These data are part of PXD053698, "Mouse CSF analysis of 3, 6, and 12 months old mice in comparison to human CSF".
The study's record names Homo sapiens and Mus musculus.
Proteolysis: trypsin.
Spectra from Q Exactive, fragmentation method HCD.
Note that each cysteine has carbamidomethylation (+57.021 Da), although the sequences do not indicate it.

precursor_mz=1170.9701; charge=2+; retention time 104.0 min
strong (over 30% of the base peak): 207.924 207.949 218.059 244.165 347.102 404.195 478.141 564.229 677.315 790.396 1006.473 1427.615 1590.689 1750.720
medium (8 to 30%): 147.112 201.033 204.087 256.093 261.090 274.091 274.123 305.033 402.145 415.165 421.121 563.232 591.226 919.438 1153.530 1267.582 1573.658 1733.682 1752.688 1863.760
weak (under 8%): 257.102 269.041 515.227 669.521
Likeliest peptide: GCEMICYCNFSELLCCPK (99%)
Precursor mass error: +3.5 ppm
Neutral mass: 2339.926 Da
Fragment annotation:
147.112  y1
244.165  y2
404.195  y3
564.229  y4
677.315  y5
790.396  y6
919.438  y7
1006.473  y8
1153.530  y9
1267.582  y10
1427.615  y11
1590.689  y12
1750.720  y13
218.059  b2
347.102  b3
478.141  b4
591.226  b5
1573.658  y12-NH3
1733.682  y13-NH3
563.232  a5
261.090  internal-EM
274.123  internal-IC
421.121  internal-CEM